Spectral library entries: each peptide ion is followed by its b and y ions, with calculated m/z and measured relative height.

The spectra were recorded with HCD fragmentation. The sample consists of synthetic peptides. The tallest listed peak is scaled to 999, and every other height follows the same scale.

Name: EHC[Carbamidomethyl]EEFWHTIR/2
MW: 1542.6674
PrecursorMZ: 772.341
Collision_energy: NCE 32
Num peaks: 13
175.119 387 y1+
267.109 838 b2+
288.203 97 y2+
389.251 387 y3+
427.139 226 b3+
526.310 419 y4+
685.225 129 b5+
707.820 387 y10++
712.389 580 y5+
859.457 451 y6+
988.500 387 y7+
1117.542 612 y8+
1277.573 999 y9+

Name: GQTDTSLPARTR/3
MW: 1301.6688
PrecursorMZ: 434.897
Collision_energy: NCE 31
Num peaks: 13
175.119 50 y1+
186.087 230 b2+
276.167 10 y2+
287.135 20 b3+
300.682 180 y5++
357.224 90 y6++
400.741 230 y7++
451.264 749 y8++
508.778 410 y9++
559.302 999 y10++
564.786 10 b11++
600.358 120 y5+
713.442 10 y6+

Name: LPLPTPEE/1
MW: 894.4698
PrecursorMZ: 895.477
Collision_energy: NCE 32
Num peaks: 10
211.144 220 b2+
277.103 40 y2+
324.228 110 b3+
374.156 999 y3+
421.281 40 b4+
475.203 90 y4+
522.329 120 b5+
572.256 509 y5+
685.340 80 y6+
782.393 70 y7+

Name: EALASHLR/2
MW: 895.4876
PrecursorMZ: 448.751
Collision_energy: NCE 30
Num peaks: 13
175.119 200 y1+
201.087 350 b2+
256.651 180 y4++
288.203 140 y2+
292.169 250 y5++
314.171 90 b3+
348.711 210 y6++
384.230 70 y7++
425.262 240 y3+
512.294 769 y4+
583.331 999 y5+
696.415 410 y6+
767.452 70 y7+

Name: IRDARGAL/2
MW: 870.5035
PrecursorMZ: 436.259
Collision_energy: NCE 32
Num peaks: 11
132.102 80 y1+
203.139 20 y2+
270.192 20 b2+
306.682 90 b5++
335.193 20 b6++
370.712 30 b7++
379.717 999 y7++
385.219 90 b3+
456.257 10 b4+
487.299 140 y5+
602.326 180 y6+

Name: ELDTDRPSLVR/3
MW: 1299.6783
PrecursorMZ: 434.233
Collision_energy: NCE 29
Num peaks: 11
175.119 70 y1+
274.187 20 y2+
286.182 20 y5++
364.232 200 y6++
387.271 20 y3+
421.746 240 y7++
472.270 500 y8++
474.303 30 y4+
529.783 999 y9++
571.356 100 y5+
586.325 60 y10++

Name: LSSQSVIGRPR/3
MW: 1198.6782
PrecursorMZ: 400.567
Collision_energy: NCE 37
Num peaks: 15
175.119 500 y1+
201.123 250 b2+
243.151 110 y4++
272.172 579 y2+
299.693 160 y5++
349.227 190 y6++
392.743 509 y7++
428.273 50 y3+
456.772 230 y8++
485.294 430 y4+
500.288 759 y9++
543.804 999 y10++
598.378 430 y5+
697.447 200 y6+
784.479 450 y7+

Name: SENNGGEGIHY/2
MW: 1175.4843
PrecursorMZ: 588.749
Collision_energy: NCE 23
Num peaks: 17
182.081 120 y1+
217.082 859 b2+
319.140 330 y2+
331.125 150 b3+
445.168 210 b4+
480.712 729 y9++
489.246 440 y4+
498.212 90 b10++
502.189 100 b5+
545.233 50 y10++
618.288 140 y5+
675.310 330 y6+
688.253 60 b7+
732.331 859 y7+
846.374 490 y8+
960.417 999 y9+
995.418 70 b10+

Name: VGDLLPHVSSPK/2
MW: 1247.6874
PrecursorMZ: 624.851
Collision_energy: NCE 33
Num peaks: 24
147.113 50 y1+
157.097 40 b2+
244.166 90 y2+
272.124 420 b3+
327.682 40 y6++
331.198 40 y3+
376.208 140 y7++
385.208 170 b4+
418.230 90 y4+
432.751 20 y8++
489.293 20 y9++
498.292 40 b5+
517.298 90 y5+
546.806 10 y10++
575.317 40 y11++
654.357 90 y6+
732.404 20 b7+
751.410 999 y7+
831.472 20 b8+
864.494 130 y8+
977.578 40 y9+
1005.536 10 b10+
1092.605 30 y10+
1149.626 50 y11+

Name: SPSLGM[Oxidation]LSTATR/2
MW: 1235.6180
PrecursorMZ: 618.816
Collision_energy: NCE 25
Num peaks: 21
175.119 60 y1+
185.092 240 b2+
272.124 210 b3+
276.167 50 y2+
347.204 50 y3+
385.208 170 b4+
426.716 40 y8++
442.230 70 b5+
448.251 110 y4+
483.258 70 y9++
526.774 170 y10++
535.283 300 y5+
575.300 549 y11++
589.265 80 b6+
648.367 220 y6+
702.349 80 b7+
789.381 20 b8+
795.403 200 y7+
852.424 999 y8+
965.508 250 y9+
1052.541 410 y10+

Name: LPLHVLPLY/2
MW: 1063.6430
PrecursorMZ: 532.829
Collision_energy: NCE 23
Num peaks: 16
182.081 769 y1+
211.144 110 b2+
295.165 90 y2+
337.223 30 b6++
385.750 539 b7++
392.218 609 y3+
442.292 320 b8++
461.287 20 b4+
476.287 50 y8++
505.302 70 y4+
560.355 180 b5+
673.440 789 b6+
770.492 140 b7+
854.513 30 y7+
883.576 999 b8+
951.566 40 y8+

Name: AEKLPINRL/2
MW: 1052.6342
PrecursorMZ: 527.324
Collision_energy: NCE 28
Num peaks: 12
201.087 40 b2+
306.695 20 y5++
329.182 90 b3+
402.246 10 y3+
427.285 150 y7++
442.266 340 b4+
461.777 10 b8++
491.806 20 y8++
515.330 20 y4+
612.383 999 y5+
725.467 230 y6+
853.562 60 y7+

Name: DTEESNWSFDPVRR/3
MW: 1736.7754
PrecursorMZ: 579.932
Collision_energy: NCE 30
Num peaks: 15
175.119 100 y1+
217.082 270 b2+
264.174 260 y4++
321.688 20 y5++
346.124 50 b3+
395.222 30 y6++
438.738 160 y7++
475.167 20 b4+
527.341 460 y4+
531.778 160 y8++
588.799 170 y9++
632.315 749 y10++
696.836 809 y11++
761.358 999 y12++
876.469 20 y7+

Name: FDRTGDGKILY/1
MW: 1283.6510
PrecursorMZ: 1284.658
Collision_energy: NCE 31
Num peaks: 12
419.204 70 b3+
520.251 20 b4+
536.344 10 y4+
577.273 20 b5+
593.366 20 y5+
692.300 999 b6+
749.321 30 b7+
866.462 10 y8+
877.416 50 b8+
990.500 30 b9+
1022.563 330 y9+
1103.584 80 b10+